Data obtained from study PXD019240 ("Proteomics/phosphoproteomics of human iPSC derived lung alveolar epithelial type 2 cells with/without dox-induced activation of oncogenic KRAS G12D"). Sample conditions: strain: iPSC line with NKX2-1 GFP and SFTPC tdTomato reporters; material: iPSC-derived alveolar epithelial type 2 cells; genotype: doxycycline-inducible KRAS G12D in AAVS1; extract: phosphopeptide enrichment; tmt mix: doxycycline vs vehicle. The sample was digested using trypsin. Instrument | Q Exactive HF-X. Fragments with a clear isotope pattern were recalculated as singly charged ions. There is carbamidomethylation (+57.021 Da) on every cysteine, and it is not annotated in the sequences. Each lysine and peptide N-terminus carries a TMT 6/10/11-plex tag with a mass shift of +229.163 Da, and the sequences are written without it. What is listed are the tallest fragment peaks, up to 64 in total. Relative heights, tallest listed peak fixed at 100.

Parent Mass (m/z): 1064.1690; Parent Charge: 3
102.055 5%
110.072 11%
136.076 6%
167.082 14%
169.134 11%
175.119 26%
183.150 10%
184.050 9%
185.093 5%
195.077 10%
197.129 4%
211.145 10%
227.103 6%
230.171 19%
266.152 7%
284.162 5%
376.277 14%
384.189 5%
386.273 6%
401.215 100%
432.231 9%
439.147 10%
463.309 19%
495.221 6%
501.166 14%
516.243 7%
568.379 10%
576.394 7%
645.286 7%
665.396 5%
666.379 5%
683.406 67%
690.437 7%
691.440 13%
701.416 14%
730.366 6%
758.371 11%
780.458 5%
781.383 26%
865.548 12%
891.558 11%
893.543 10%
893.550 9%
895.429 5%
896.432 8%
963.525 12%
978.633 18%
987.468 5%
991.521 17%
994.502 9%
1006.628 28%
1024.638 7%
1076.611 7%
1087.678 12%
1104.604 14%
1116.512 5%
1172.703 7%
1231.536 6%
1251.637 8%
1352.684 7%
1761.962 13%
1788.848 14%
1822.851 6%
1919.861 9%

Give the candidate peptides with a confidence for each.
RLS[+79.9663]DPLLPS[+79.9663]PEDETGSLVHLEDPER
Reliability: 0.99

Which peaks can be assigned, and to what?
imm E (102.06); imm H (110.07); y1 (175.12); internal PL-28 (183.15); internal PL (211.15); internal PE (227.10); tag ion (230.17); y3-17 (384.19); b1 (386.27); y3 (401.22); internal HLED (495.22); y4 (516.24); b3-98 (568.38); y5 (645.29); b4-98 (683.41); y6 (758.37); b5-98 (780.46); b4 (781.38); b6-98 (893.54); y7 (895.43); a6 (963.53); b6 (991.52); y8 (994.50); b7-98 (1006.63); a7 (1076.61); b7 (1104.60); y11 (1251.64); y12 (1352.68); y16 (1822.85)

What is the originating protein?
Protein phosphatase Slingshot homolog 1 (SSH1, Q8WYL5), residues 513 to 537.